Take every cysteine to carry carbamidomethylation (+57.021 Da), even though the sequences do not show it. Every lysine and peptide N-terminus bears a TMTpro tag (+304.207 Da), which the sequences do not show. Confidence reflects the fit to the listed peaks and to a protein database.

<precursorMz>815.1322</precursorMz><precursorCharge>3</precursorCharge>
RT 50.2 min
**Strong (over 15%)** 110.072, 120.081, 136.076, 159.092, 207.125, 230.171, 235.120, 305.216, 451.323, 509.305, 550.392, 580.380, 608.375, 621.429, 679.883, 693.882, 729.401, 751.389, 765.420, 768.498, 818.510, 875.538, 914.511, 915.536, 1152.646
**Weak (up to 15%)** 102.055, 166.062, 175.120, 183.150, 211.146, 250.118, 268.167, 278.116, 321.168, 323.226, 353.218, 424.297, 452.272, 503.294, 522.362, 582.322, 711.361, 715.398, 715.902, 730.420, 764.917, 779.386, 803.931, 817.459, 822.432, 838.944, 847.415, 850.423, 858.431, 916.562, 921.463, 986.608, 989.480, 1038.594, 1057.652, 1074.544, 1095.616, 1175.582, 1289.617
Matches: {"FGVPLGYGGPHAAFFAVK": "very strong"}
PTMs: only the fixed ones; Chemical formula: C107[13C]14H177N23[15N]4O26; Calculated monoisotopic mass: 2442.3709 Da; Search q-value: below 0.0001; From protein: Glycine dehydrogenase (decarboxylating), mitochondrial (Gldc, Q91W43)
Ions assigned: 608.375 [b3]; 451.323 [y1]; 693.882 [b11++]; 509.305 [b2]; 136.076 [imm(Y)]; 110.072 [imm(H)]; 207.125 [internal-PH-CO]; 235.120 [internal-PH]; 580.380 [a3]; 1152.646 [b9]; 621.429 [y3]; 120.081 [imm(F)]; 550.392 [y2]; 305.216 [whole tag]; 875.538 [b6]; 768.498 [y4]; 818.510 [b5]; 729.401 [b12++]; 765.420 [b13++ iso1]; 764.917 [b13++]; 986.608 [y6]; 183.150 [internal-PL-CO]; 1038.594 [b7]; 1095.616 [b8]; 211.146 [internal-PL]; 268.167 [internal-PLG]; 1057.652 [y7]; 424.297 [a1]; 278.116 [internal-GYG]

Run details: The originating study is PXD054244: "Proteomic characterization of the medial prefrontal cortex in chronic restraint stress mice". Taxon: Mus musculus. Experimental condition: material: medial prefrontal cortex. Proteins were subjected to digestion with trypsin. Instrument: Orbitrap Fusion Lumos.